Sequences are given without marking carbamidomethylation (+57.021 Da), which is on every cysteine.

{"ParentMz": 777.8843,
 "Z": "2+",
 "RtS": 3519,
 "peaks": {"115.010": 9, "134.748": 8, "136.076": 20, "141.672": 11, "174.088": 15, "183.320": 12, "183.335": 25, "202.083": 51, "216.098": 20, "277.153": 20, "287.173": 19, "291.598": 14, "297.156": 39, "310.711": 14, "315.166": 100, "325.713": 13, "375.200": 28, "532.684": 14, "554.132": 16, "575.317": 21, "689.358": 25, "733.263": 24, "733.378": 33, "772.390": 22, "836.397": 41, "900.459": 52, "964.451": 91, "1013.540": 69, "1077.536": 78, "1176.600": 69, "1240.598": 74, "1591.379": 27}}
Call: NSLYLQM[Oxidation]NSLRAE
Conf.: very strong, 99%
Molecular formula: C65H107N19O23S
Calculated mass: 1553.7508 Da
Mass error: +2.1 ppm
Bonds covered: 8 of 12
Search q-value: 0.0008
Peptide ends: one end was not made by the enzyme
Stretches of unproven order: N1-S2, S9-L10, R11-E13
Fragment annotation: 136.076 (imm(Y)) | 174.088 (a2) | 202.083 (b2) | 277.153 (internal-LY) | 287.173 (a3) | 297.156 (b3-18) | 315.166 (b3) | 375.200 (y3) | 575.317 (y5) | 689.358 (y6) | 772.390 (y7-64) | 836.397 (y7) | 900.459 (y8-64) | 964.451 (y8) | 1013.540 (y9-64) | 1077.536 (y9) | 1176.600 (y10-64) | 1240.598 (y10)

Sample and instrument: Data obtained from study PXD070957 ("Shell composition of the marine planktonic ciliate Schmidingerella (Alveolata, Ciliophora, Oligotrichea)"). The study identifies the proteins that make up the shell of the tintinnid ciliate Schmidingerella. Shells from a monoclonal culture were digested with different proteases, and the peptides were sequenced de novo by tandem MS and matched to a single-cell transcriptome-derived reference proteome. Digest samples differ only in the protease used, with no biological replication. Sample details: organism: Schmidingerella; strain: SPMC 176; material: shells; medium: artificial seawater with f/2 medium, fed Heterocapsa triquetra and Isochrysis galbana; extract: proteinase K digest. enzyme=trypsin. Run on Q Exactive, fragmented with HCD.